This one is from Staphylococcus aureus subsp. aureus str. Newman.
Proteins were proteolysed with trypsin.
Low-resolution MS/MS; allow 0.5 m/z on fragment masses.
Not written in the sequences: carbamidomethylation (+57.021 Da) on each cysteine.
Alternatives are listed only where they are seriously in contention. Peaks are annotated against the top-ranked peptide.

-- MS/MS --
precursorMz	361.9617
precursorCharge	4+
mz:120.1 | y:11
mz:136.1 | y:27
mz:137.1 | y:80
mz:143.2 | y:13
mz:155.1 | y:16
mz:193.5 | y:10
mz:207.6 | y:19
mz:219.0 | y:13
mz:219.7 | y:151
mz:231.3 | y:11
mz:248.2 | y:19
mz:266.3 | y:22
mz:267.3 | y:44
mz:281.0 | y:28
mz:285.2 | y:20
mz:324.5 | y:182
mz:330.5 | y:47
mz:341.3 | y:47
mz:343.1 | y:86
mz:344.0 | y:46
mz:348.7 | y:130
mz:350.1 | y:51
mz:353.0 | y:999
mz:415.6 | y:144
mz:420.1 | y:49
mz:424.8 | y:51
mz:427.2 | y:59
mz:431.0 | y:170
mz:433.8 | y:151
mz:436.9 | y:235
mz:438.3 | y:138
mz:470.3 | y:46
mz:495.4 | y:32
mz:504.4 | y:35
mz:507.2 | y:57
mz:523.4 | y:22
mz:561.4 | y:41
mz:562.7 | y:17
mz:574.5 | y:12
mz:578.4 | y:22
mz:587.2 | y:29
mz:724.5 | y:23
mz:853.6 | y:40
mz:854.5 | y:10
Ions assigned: 341.3 is y(3); 438.3 is y(4); 219.7 is y(4)^2; 433.8 is y(7)^2; 507.2 is y(8)^2; 504.4 is b(7)^2; 137.1 is y(1)-H2O; 343.1 is y(6)-H2O^2; 285.2 is b(2)-H2O; 561.4 is b(4)-H2O; 427.2 is b(6)-H2O^2; 495.4 is b(7)-H2O^2; 431.0 is b(10)^3 or y(10)-H2O^3; 120.1 is imm. F; 136.1 is imm. Y
Shortlist:
1. K(+8)R(+10)EFYEK(+8)PSVK(+8): high
Modified residues: a heavy SILAC label on K1, a heavy SILAC label on R2, a heavy SILAC label on K7 and a heavy SILAC label on K11
Intensity explained: 32%
Protein match: Small ribosomal subunit protein bS21 (rpsU, A6QHB8)
Neutral mass: 1443.818 Da
Residues the ladder does not order: K1-E3, Y5-K7, S9-K11